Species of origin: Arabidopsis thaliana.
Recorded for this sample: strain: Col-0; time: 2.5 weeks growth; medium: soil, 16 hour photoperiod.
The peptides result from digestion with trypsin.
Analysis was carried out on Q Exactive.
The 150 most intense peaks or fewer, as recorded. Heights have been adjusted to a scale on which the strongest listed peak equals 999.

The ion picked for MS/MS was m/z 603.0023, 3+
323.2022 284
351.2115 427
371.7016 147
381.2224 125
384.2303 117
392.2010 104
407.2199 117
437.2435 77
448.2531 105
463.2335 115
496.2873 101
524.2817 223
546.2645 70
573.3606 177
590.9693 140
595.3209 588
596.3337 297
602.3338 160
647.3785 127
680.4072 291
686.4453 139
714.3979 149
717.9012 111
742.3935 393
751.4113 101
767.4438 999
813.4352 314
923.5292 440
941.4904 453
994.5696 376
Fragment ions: y3 = 381.22, y7(2+) = 384.23, b5 = 448.25, int PFFA = 463.23, b6 = 595.32, y6 = 680.41, a7 = 714.40, b7 = 742.39, y7 = 767.44, b8 = 813.44, y9 = 923.53, b10 = 941.49, y10 = 994.57
Proposed peptide: PGPVPFFAAGVSSVLHPK 99%
Modifications: none
Calculated mass: 1805.9828 Da
Order not fixed by the main ion series: P1-P5, S13-L15, H16-K18